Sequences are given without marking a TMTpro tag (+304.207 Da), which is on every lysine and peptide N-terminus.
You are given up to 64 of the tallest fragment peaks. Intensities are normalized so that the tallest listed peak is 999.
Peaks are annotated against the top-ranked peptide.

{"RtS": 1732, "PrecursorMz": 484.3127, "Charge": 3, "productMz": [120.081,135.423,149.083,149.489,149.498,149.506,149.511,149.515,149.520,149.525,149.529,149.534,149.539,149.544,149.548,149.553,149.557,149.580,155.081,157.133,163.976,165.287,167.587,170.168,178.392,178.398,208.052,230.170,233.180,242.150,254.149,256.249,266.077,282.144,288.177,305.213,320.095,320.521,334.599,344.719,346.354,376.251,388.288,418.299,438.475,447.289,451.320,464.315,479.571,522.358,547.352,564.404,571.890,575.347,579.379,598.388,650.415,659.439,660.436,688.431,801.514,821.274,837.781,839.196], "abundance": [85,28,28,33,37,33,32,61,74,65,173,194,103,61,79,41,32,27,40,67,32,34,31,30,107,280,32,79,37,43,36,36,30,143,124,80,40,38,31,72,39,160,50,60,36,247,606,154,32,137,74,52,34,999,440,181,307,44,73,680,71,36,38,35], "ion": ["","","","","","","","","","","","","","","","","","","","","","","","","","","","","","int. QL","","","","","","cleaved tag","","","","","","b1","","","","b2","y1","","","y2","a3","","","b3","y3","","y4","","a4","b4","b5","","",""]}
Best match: AAQLLAGAK
Confidence: very high
Calculated monoisotopic mass: 1449.9164 Da
Mass error: -0.1 ppm
Share of listed intensity explained: 54%
Bond coverage: 8 of 8
Source protein: Nucleolar protein NET1 (NET1, P47035)
Location: 684-692
Taxon: Saccharomyces cerevisiae
Measured neutral mass: 1449.916 Da
Stretches of unproven order: none

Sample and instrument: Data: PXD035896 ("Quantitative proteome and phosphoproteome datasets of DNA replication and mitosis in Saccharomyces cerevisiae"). The sample analysed here came from Saccharomyces cerevisiae. Recorded for this sample: strain: W303; material: cells; genotype: wild type; medium: YEPD (yeast extract, peptone, glucose); method: TMT isobaric labelling. The proteins had been digested by trypsin. Fragmentation by HCD.